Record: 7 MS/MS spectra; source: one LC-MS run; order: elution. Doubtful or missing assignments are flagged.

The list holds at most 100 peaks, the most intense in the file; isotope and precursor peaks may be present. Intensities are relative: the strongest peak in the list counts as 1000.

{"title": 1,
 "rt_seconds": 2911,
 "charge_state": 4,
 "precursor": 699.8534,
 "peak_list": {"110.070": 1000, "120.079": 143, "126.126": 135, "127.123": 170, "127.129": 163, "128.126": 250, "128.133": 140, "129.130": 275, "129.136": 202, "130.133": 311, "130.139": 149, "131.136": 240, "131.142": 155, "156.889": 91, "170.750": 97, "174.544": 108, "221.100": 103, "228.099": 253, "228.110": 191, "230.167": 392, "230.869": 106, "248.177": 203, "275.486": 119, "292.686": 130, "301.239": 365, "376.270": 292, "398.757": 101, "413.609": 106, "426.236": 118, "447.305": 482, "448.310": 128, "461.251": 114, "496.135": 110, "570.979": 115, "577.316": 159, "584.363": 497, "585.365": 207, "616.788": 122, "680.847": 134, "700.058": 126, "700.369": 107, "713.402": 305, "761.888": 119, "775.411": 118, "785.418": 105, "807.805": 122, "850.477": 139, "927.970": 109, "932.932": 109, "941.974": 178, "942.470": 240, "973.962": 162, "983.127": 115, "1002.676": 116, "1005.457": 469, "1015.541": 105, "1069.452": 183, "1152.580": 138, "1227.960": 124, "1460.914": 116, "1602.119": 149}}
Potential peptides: {"[+229.1629]-VM[+15.9949]TFDDDIRVPFGHAHEHAK[+229.1629]": 0.90}
Molecular formula: C119[13C]8H192N32[15N]2O35S | Cleavages seen: 8 of 19 | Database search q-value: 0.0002 | Protein: Armadillo repeat-containing protein 6 (Armc6, Q8BNU0) | Location: 223-242 | Taxon: Mus musculus
Peak assignments:
110.070 imm(H)
120.079 imm(F)
126.126 reporter
127.123 reporter
127.129 reporter
128.126 reporter
128.133 reporter
129.130 reporter
129.136 reporter
130.133 reporter
130.139 reporter
131.136 reporter
131.142 reporter
230.167 cleaved tag
292.686 y_3++
301.239 a_1
376.270 y_1
447.305 y_2
448.310 y_2 iso1
461.251 y_6++
577.316 b_3
584.363 y_3
585.365 y_3 iso1
713.402 y_4
775.411 b_5-CH4SO
850.477 y_5
973.962 b_15++
1005.457 b_7-CH4SO
1069.452 b_7

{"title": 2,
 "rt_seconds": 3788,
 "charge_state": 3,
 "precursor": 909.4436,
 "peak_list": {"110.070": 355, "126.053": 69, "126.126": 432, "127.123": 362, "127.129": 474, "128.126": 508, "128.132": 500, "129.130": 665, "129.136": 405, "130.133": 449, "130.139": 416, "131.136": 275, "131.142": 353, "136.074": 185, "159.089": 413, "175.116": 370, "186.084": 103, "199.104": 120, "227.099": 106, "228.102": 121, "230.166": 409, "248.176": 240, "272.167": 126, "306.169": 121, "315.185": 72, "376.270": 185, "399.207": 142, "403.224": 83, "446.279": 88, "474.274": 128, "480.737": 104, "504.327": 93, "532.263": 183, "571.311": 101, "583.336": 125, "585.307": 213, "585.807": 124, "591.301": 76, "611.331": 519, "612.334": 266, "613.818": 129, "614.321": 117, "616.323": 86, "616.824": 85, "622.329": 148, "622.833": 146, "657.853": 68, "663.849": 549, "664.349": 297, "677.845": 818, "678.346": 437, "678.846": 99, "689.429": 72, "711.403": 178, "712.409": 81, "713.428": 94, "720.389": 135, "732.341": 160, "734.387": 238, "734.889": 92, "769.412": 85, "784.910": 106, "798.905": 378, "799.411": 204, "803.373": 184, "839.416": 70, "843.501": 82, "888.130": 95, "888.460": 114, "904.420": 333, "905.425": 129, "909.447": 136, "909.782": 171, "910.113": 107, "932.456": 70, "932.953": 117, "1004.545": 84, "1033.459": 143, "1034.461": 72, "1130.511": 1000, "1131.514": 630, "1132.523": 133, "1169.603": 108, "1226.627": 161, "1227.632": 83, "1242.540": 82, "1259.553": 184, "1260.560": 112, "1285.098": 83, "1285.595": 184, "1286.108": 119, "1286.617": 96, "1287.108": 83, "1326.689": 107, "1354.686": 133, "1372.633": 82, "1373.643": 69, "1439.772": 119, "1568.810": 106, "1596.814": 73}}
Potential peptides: {"[+229.1629]-GWRVPGSAEGQLEPETAAEEVER": 0.99}
Molecular formula: C114[13C]4H185N32[15N]O41 | Cleavages seen: 13 of 22 | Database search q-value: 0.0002 | Protein: Transmembrane protein 132A (Tmem132a, Q922P8) | Location: 507-529 | Taxon: Mus musculus
Peak assignments:
126.126 reporter
127.123 reporter
127.129 reporter
128.126 reporter
128.132 reporter
129.130 reporter
129.136 reporter
130.133 reporter
130.139 reporter
131.136 reporter
131.142 reporter
159.089 imm(W)
175.116 y_1
186.084 int. GQ
199.104 int. EP-CO
227.099 int. EP
230.166 cleaved tag
315.185 b_3++
403.224 y_3
532.263 y_4
585.307 b_9++
585.807 b_9++ iso1
613.818 b_10++
614.321 b_10++ iso1
677.845 b_11++
678.346 b_11++ iso1
678.846 b_11++ iso2
711.403 b_4-NH3
712.409 b_4-NH3 iso1
732.341 y_6
734.387 b_12++
734.889 b_12++ iso1
798.905 b_13++
799.411 b_13++ iso1
803.373 y_7
904.420 y_8
905.425 y_8 iso1
909.447 prec+++
909.782 prec+++ iso1
910.113 prec+++ iso2
1033.459 y_9
1034.461 y_9 iso1
1130.511 y_10
1131.514 y_10 iso1
1132.523 y_10 iso2
1169.603 b_9
1226.627 b_10
1227.632 b_10 iso1
1259.553 y_11
1260.560 y_11 iso1
1326.689 a_11
1354.686 b_11
1372.633 y_12
1373.643 y_12 iso1
1568.810 a_13
1596.814 b_13

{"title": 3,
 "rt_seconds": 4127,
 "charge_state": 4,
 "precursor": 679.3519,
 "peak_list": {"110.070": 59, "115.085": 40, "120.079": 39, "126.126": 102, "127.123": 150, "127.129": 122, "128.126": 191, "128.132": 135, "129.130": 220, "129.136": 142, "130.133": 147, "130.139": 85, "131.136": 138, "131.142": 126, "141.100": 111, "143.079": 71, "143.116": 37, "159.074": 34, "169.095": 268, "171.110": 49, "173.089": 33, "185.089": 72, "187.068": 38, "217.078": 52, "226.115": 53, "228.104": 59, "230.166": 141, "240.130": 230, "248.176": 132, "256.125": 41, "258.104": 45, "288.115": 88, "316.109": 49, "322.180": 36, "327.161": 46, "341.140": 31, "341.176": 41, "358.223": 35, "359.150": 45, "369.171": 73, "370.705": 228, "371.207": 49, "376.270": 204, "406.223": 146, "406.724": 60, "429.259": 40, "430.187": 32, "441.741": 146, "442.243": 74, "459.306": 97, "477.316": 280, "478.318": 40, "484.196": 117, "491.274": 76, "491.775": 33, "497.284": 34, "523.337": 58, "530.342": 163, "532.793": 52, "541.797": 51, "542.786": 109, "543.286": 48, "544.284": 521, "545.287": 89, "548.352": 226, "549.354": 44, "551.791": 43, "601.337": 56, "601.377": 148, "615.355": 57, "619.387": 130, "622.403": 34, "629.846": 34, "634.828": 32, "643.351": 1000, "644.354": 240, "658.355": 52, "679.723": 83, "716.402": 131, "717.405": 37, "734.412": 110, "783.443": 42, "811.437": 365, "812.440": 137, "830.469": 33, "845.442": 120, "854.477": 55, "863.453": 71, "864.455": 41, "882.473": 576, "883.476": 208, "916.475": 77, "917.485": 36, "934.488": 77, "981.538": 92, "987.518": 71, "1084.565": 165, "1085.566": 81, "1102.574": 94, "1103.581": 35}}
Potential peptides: {"[+229.1629]-QADVPAAVTDAAATTPAAEDAATK[+229.1629]": 0.99}
Molecular formula: C110[13C]8H194N28[15N]2O42 | Cleavages seen: 15 of 23 | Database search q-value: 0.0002 | Protein: Neuromodulin (Gap43, P06837) | Location: 158-181 | Taxon: Mus musculus
Peak assignments:
115.085 int. AA-CO
126.126 reporter
127.123 reporter
127.129 reporter
128.126 reporter
128.132 reporter
129.130 reporter
129.136 reporter
130.133 reporter
130.139 reporter
131.136 reporter
131.142 reporter
141.100 int. PA-CO
143.079 int. AA
143.116 int. AV-CO
159.074 int. AD-CO
169.095 int. PA
171.110 int. AV
173.089 int. AT
187.068 int. AD
217.078 int. TD
230.166 cleaved tag
240.130 int. PAA
258.104 int. DAA
288.115 int. TDA
316.109 int. AED
341.176 int. TPAA
358.223 b_1
359.150 int. TDAA
369.171 int. PAAE
376.270 y_1
429.259 b_2
459.306 y_2-H2O
477.316 y_2
478.318 y_2 iso1
484.196 int. PAAED
530.342 y_3-H2O
542.786 y_9-H2O++
543.286 y_9-H2O++ iso1
544.284 b_3
545.287 b_3 iso1
548.352 y_3
549.354 y_3 iso1
551.791 y_9++
601.377 y_4-H2O
615.355 a_4
619.387 y_4
643.351 b_4
644.354 b_4 iso1
716.402 y_5-H2O
717.405 y_5-H2O iso1
734.412 y_5
783.443 a_6
811.437 b_6
812.440 b_6 iso1
845.442 y_6-H2O
854.477 a_7
863.453 y_6
864.455 y_6 iso1
882.473 b_7
883.476 b_7 iso1
916.475 y_7-H2O
917.485 y_7-H2O iso1
934.488 y_7
981.538 b_8
987.518 y_8-H2O
1084.565 y_9-H2O
1085.566 y_9-H2O iso1
1102.574 y_9
1103.581 y_9 iso1

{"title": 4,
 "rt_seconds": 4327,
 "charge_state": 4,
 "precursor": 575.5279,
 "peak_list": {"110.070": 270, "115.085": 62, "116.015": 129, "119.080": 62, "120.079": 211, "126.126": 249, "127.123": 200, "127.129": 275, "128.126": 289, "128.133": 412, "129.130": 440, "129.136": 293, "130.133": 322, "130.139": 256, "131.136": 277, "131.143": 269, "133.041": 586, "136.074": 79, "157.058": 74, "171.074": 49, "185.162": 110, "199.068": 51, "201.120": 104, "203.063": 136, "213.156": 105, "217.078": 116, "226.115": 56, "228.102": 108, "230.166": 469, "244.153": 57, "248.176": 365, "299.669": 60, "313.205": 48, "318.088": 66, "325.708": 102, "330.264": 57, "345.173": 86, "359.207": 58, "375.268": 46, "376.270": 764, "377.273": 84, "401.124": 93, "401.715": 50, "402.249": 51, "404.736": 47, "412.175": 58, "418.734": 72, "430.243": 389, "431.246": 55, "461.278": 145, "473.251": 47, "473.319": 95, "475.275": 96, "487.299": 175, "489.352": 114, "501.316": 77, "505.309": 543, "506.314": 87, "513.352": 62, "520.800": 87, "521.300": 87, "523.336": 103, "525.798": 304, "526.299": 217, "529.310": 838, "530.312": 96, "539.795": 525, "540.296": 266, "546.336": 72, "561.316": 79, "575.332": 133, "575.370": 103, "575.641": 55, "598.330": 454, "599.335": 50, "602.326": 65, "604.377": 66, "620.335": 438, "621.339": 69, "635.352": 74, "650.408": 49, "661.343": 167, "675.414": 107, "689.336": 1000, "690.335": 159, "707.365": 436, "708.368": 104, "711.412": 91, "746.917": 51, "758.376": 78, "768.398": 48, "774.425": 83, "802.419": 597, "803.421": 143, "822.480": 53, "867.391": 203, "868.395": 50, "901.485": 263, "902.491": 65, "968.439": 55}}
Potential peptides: {"[+229.1629]-EAVC[+57.0215]IVLSDDTC[+57.0215]SDEK[+229.1629]": 0.99}
Molecular formula: C89[13C]8H161N21[15N]2O36S2 | Cleavages seen: 12 of 15 | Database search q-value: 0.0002 | Protein: Transitional endoplasmic reticulum ATPase (Vcp, Q01853) | Location: 66-81 | Taxon: Mus musculus
Peak assignments:
126.126 reporter
127.123 reporter
127.129 reporter
128.126 reporter
128.133 reporter
129.130 reporter
129.136 reporter
130.133 reporter
130.139 reporter
131.136 reporter
131.143 reporter
133.041 imm(C(cam))
185.162 int. IV-CO
199.068 int. DT-H2O
201.120 int. LS
203.063 int. SD
213.156 int. IV
217.078 int. DT
230.166 cleaved tag
244.153 y_2-H2O++
318.088 int. SDD
359.207 b_1
376.270 y_1
377.273 y_1 iso1
402.249 a_2
430.243 b_2
431.246 b_2 iso1
487.299 y_2-H2O
501.316 a_3
505.309 y_2
506.314 y_2 iso1
529.310 b_3
530.312 b_3 iso1
602.326 y_3-H2O
620.335 y_3
621.339 y_3 iso1
661.343 a_4
689.336 b_4
690.335 b_4 iso1
707.365 y_4
708.368 y_4 iso1
774.425 a_5
802.419 b_5
803.421 b_5 iso1
867.391 y_5
868.395 y_5 iso1
901.485 b_6
902.491 b_6 iso1
968.439 y_6

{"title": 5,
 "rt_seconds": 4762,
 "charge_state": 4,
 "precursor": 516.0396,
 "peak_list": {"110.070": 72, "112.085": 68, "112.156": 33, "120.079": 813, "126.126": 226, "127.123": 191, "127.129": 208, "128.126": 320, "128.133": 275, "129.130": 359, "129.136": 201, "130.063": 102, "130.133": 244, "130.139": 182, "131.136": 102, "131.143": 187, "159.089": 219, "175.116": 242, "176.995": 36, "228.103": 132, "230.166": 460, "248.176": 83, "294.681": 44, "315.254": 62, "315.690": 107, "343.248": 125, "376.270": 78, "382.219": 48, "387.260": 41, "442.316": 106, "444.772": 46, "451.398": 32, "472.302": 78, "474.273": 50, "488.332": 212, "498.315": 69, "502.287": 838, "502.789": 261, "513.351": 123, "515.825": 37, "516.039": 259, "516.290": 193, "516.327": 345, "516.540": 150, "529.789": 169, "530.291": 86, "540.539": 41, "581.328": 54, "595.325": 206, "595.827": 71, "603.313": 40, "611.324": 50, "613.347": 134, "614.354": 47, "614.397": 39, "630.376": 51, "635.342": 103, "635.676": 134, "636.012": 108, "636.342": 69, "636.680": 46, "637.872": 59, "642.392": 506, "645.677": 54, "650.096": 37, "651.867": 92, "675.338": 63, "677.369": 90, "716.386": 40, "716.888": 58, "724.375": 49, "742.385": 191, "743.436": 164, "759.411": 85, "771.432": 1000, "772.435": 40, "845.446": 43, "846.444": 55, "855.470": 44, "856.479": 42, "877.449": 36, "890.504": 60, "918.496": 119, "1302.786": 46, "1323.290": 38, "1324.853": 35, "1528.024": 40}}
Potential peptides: {"[+229.1629]-VSK[+229.1629]DDWLEWLRR": 0.90}
Molecular formula: C89[13C]8H151N23[15N]2O24 | Cleavages seen: 7 of 11 | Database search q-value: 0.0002 | Protein: Serine/threonine-protein kinase mTOR (Mtor, Q9JLN9) | Location: 1275-1286 | Taxon: Mus musculus
Peak assignments:
112.085 imm(R-NH3)
126.126 reporter
127.123 reporter
127.129 reporter
128.126 reporter
128.133 reporter
129.130 reporter
129.136 reporter
130.133 reporter
130.139 reporter
131.136 reporter
131.143 reporter
159.089 imm(W)
175.116 y_1
230.166 cleaved tag
315.690 y_4++
387.260 b_3++
444.772 b_4++
502.287 b_5++
502.789 b_5++ iso1
516.039 prec++++
516.290 prec++++ iso1
516.540 prec++++ iso2
529.789 y_7++
530.291 y_7++ iso1
595.325 b_6++
595.827 b_6++ iso1
613.347 y_4-NH3
614.354 y_4-NH3 iso1
630.376 y_4
651.867 b_7++
675.338 int. SK[+229.1629]DD
716.386 b_8++
716.888 b_8++ iso1
742.385 y_5-NH3
759.411 y_5
855.470 y_6-NH3
856.479 y_6-NH3 iso1

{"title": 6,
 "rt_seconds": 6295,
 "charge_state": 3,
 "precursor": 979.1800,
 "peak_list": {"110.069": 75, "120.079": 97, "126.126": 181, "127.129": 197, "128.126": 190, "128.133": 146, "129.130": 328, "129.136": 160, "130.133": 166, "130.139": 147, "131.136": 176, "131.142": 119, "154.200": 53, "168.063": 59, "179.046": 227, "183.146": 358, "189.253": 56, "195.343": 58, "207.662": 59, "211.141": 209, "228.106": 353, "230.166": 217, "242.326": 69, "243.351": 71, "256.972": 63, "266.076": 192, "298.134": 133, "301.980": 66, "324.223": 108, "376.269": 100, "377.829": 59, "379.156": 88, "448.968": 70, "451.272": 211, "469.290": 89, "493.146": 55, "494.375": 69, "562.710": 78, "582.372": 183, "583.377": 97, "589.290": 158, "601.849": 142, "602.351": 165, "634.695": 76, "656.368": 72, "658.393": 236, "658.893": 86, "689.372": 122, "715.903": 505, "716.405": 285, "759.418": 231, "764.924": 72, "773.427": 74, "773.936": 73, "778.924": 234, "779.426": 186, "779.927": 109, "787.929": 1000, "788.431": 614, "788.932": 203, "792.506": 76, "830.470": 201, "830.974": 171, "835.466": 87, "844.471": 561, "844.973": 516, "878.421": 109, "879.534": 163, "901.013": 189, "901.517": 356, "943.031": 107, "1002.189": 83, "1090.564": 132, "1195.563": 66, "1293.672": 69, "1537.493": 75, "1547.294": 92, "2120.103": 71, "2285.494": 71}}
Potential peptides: {"[+229.1629]-QK[+229.1629]ADSLTLDSGLLTTSADAPLLSC[+57.0215]": 0.90}
Molecular formula: C120[13C]8H217N29[15N]2O44S | Cleavages seen: 12 of 23 | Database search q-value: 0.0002
Peak assignments:
126.126 reporter
127.129 reporter
128.126 reporter
128.133 reporter
129.130 reporter
129.136 reporter
130.133 reporter
130.139 reporter
131.136 reporter
131.142 reporter
179.046 y_1
183.146 int. PL-CO
211.141 int. PL
230.166 cleaved tag
266.076 y_2
324.223 int. PLL
379.156 y_3
451.272 b_4++
589.290 y_5
601.849 b_7++
602.351 b_7++ iso1
658.393 b_8++
658.893 b_8++ iso1
715.903 b_9++
716.405 b_9++ iso1
759.418 b_10++
778.924 b_11-H2O++
779.426 b_11-H2O++ iso1
779.927 b_11-H2O++ iso2
787.929 b_11++
788.431 b_11++ iso1
788.932 b_11++ iso2
835.466 b_12-H2O++
844.471 b_12++
844.973 b_12++ iso1
901.013 b_13++
901.517 b_13++ iso1
943.031 b_14-NH3++

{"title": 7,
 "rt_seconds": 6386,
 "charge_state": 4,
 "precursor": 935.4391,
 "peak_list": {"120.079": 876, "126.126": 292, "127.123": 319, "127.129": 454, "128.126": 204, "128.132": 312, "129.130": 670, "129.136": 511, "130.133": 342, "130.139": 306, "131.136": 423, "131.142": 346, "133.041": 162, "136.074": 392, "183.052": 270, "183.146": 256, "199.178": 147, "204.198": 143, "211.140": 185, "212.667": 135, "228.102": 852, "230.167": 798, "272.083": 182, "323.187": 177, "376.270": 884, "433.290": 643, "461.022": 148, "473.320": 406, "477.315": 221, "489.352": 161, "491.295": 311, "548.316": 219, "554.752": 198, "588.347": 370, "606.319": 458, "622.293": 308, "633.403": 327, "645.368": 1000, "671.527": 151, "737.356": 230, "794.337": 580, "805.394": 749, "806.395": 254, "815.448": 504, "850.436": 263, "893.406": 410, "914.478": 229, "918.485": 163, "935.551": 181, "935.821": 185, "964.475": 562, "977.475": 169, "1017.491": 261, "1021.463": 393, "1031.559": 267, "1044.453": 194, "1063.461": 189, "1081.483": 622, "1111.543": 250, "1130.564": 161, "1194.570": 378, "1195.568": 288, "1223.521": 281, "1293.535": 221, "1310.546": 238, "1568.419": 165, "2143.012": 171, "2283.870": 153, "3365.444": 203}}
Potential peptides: {"[+229.1629]-NYDGDVQSDSVAQGYGSLGMM[+15.9949]TSVLIC[+57.0215]PDGK[+229.1629]": 0.45, "[+229.1629]-NYDGDVQSDSVAQGYGSLGM[+15.9949]MTSVLIC[+57.0215]PDGK[+229.1629]": 0.45}
Positional isomers that this scan does not fully resolve.
Protein: Isocitrate dehydrogenase [NADP] cytoplasmic (Idh1, O88844) | Location: 271-301 | Taxon: Mus musculus
Peak assignments, taking the likeliest candidate:
126.126 reporter
127.123 reporter
127.129 reporter
128.126 reporter
128.132 reporter
129.130 reporter
129.136 reporter
130.133 reporter
130.139 reporter
131.136 reporter
131.142 reporter
133.041 imm(C(cam))
136.074 imm(Y)
230.167 cleaved tag
323.187 y_4++
376.270 y_1
433.290 y_2
548.316 y_3
622.293 b_3
645.368 y_4
794.337 b_5
805.394 y_5
806.395 y_5 iso1
893.406 b_6
918.485 y_6
1021.463 b_7
1031.559 y_7
1223.521 b_9
1310.546 b_10

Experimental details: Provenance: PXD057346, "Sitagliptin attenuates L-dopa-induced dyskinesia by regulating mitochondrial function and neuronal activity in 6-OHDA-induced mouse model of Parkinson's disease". The biological material was derived from Mus musculus. Striatal proteins digested on S-Trap with trypsin/LysC, TMT 11-plex labelled, pooled, high-pH reversed-phase fractionated into 24 fractions; nanoLC on C18 with Orbitrap Exploris 240 plus FAIMS Pro (CV -45/-60), HCD MS/MS. Sample details: run type: fraction series; material: striatum; mixed conditions: vehicle + L-dopa and sitagliptin + L-dopa; fraction: fraction 03. The peptides come from proteins digested with trypsin. Instrument: Orbitrap Exploris 240; fragmentation: HCD.